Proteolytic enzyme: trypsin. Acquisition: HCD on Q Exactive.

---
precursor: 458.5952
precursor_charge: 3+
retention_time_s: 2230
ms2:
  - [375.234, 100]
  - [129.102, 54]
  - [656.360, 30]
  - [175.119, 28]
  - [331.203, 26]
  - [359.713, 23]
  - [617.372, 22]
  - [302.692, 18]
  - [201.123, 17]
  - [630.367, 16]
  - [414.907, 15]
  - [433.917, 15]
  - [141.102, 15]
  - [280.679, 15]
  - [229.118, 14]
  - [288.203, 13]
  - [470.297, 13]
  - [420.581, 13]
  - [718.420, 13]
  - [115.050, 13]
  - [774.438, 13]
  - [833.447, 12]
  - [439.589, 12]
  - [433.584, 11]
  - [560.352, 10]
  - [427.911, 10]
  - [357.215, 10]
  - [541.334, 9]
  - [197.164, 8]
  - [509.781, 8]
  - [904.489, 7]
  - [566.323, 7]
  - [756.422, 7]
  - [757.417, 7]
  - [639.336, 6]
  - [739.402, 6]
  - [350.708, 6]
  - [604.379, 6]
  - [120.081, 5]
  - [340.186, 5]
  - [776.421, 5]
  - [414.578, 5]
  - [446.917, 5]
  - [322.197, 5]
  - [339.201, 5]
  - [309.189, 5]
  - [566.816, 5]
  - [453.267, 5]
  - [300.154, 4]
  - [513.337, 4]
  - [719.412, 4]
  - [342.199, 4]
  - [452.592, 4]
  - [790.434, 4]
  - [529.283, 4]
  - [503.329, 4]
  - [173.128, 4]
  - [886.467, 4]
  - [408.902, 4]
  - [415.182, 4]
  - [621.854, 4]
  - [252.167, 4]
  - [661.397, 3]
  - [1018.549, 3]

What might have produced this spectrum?
KLDLADTK[+114.0429]SIR
Confidence in the match: confident, 99%
Competing matches: none close

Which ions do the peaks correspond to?
y(3) (375.23); b(6) (656.36); y(1) (175.12); y(5)^2 (359.71); y(4) (617.37); int. SI (201.12); int. LD (229.12); y(2) (288.20); b(4) (470.30); y(5) (718.42); y(6) (833.45); b(3) (357.22); b(5) (541.33); y(7) (904.49); b(6)-17 (639.34); b(7)-18 (739.40); y(5)-18^2 (350.71); b(3)-17 (340.19); b(3)-18 (339.20); y(4)^2 (309.19); b(4)-17 (453.27); int. DLA (300.15); a(5) (513.34); int. LDL (342.20); parent-18^3 (452.59); int. SI-28 (173.13); y(7)-18 (886.47); int. DLAD (415.18)

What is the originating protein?
Retinol dehydrogenase 11 (Rdh11, Q9QYF1), residues 95 to 105.

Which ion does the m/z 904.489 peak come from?
The identity of the m/z 904.489 peak is y(7): the last 7 residues (ADTKSIR), charge 1+.

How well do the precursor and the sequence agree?
Theory gives m/z 458.5964; the error is then -2.7 ppm.

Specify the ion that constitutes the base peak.
Identity of m/z 375.234: y(3) - the last 3 residues (SIR), charge 1+.